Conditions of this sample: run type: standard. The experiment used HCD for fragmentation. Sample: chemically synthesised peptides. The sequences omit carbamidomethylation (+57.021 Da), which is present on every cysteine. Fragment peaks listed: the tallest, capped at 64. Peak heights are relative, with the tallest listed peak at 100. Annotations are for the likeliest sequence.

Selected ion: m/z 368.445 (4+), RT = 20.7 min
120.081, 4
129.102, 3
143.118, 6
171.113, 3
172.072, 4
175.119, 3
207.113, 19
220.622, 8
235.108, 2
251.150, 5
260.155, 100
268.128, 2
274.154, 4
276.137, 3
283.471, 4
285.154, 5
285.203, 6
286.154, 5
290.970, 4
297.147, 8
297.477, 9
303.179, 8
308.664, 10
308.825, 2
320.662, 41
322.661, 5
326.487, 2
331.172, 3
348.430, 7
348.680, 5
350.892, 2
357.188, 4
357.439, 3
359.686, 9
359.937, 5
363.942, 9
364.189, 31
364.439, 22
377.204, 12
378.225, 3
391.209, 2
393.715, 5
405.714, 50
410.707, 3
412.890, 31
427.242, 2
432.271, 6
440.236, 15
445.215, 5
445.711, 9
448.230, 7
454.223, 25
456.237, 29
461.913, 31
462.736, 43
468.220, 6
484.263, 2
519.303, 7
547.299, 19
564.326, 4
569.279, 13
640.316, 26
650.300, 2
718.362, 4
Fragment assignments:
mz,ion
175.119,y1
303.179,y2
440.236,y3
220.622,y3^2+
569.279,y4
640.316,y5
320.662,y5^2+
377.204,y6^2+
405.714,y7^2+
462.736,y8^2+
308.825,y8^3+
412.890,y11^3+
461.913,y12^3+
235.108,b2
391.209,b3
448.230,b4
547.299,b5
274.154,b5^2+
331.172,b6^2+
718.362,b7
359.686,b7^2+
286.154,y2-17
276.137,y4-18^2+
454.223,y8-17^2+
322.661,b6-17^2+
207.113,a2
519.303,a5
363.942,precursor-18^4+
364.189,precursor-17^4+
143.118,GL-28 internal
171.113,GL internal
172.072,NG internal
285.154,NGL internal
427.242,RGVN internal
120.081,immonium F
364.439,precursor-17^4+ iso1
Candidate sequences:
  SFRGVNGLAEHQR (prob. 99%)
PTMs: none
Bond coverage: 12 of 12
Neutral mass: 1469.751 Da